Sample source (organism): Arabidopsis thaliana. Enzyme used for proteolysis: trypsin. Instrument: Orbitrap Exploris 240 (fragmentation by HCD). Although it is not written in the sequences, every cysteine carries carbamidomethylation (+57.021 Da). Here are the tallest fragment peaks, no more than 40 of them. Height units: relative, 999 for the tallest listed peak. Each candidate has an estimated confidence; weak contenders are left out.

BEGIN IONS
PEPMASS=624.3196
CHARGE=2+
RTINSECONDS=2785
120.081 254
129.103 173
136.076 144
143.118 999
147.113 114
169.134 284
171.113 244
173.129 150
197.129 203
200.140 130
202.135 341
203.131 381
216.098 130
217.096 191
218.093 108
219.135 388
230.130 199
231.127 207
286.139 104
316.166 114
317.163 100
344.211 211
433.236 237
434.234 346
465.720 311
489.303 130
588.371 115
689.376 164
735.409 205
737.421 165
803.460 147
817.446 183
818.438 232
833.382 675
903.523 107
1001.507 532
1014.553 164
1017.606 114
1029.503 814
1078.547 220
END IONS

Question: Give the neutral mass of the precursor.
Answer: 1246.625 Da; that is (m/z − 1.00728) times 2.

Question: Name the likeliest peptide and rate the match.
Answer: GIDRDFEPVLS (98%)

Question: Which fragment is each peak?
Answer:
immonium F 120.081
a2 143.118
b2 171.113
y2 219.135
b3 286.139
b8^2 465.720
b7 833.382
a9 1001.507
b9 1029.503

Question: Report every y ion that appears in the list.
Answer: y2.

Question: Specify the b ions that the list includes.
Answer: b2, b3, b7, b8 and b9.

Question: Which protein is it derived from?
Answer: Photosystem II CP43 reaction center protein (psbC, P56778), residues 458 to 468.

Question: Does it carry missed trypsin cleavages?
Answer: 1 missed, following R4.